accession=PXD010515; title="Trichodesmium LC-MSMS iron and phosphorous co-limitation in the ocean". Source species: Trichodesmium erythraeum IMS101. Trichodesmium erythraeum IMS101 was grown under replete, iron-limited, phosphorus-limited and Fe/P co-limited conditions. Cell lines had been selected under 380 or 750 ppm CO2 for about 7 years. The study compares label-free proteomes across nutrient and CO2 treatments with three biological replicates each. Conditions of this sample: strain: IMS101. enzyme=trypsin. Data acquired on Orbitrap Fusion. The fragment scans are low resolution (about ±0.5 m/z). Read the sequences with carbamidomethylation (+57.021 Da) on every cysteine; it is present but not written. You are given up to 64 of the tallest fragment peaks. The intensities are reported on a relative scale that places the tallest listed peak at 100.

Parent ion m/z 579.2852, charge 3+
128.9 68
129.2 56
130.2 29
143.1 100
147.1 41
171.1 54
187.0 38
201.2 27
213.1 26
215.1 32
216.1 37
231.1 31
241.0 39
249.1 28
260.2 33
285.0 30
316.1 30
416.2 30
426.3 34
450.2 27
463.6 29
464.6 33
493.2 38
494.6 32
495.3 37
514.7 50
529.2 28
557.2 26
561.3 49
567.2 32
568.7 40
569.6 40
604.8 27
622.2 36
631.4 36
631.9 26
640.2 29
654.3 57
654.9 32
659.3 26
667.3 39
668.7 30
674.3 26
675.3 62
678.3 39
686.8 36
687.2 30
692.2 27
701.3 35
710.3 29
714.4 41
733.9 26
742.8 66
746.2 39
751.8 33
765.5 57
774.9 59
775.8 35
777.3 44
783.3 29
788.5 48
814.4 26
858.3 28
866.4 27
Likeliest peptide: GLEEGEEQSKEM[+15.9949]LIK
Estimated confidence: 0.99
Chemical formula: C72H122N18O29S
Precursor mass error: -0.5 ppm
Bond coverage: 6 of 14
Species: Trichodesmium erythraeum
Neutral mass: 1734.834 Da
Assigned peaks:
* 143.1 = a2
* 147.1 = y1
* 171.1 = b2
* 260.2 = y2
* 561.3 = y9++
* 654.3 = y11++
* 777.3 = y6
* 783.3 = y13++